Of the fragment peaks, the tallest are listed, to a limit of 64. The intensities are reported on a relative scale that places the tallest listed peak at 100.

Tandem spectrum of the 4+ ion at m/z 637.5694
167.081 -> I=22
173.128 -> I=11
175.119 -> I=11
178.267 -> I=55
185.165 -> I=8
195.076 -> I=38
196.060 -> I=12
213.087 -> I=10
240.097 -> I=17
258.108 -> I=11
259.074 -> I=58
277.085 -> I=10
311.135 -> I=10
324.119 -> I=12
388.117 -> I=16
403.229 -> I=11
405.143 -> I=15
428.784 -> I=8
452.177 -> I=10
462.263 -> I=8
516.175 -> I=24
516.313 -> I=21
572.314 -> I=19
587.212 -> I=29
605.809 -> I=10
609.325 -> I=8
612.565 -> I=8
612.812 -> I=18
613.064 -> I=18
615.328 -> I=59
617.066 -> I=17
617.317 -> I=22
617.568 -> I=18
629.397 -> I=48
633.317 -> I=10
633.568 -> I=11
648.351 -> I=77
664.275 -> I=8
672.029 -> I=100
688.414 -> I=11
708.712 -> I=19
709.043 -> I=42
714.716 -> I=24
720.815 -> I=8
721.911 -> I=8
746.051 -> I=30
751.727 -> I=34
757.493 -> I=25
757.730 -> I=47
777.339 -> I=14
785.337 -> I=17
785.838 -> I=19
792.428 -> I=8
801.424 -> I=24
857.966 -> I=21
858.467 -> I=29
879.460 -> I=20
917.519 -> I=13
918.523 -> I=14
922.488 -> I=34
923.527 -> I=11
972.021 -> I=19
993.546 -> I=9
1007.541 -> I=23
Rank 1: EM[+15.9949]EQAVELC[+57.0215]GRENEVKLLVER
Est. probability: 99%
Alternative assignments: none close
Calculated monoisotopic mass: 2546.2469 Da | Protein's organism: Homo sapiens | Order not shown by the fragments: E1-M2, C9-G10, R11-E14, V19-E20
Peaks accounted for: 672.029 -> y(17)^3, 648.351 -> y(16)^3, 615.328 -> y(15)^3, 259.074 -> b(2)-18, 629.397 -> y(5), 757.730 -> y(19)^3, 922.488 -> y(15)^2, 587.212 -> b(5)-18, 858.467 -> y(14)^2 M+1, 757.493 -> y(6), 516.175 -> b(4)-18, 714.716 -> y(18)^3, 801.424 -> y(13)^2, 1007.541 -> y(17)^2, 516.313 -> y(4), 857.966 -> y(14)^2, 972.021 -> y(16)^2, 572.314 -> y(14)^3, 240.097 -> int EQ-18, 388.117 -> b(3)-18, 405.143 -> int M[+15.9949]EQ, 633.568 -> parent-17^4 M+1, 403.229 -> y(3), 175.119 -> y(1), 258.108 -> int EQ, 213.087 -> b(2)-64, 277.085 -> b(2), 633.317 -> parent-17^4, 462.263 -> y(11)^3, 428.784 -> y(7)^2

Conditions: Source organism: Homo sapiens. Recorded for this sample: material: recombinant IKKbeta with IkBalpha peptide. The proteins underwent trypsin digestion. The spectra were recorded on Orbitrap Fusion Lumos.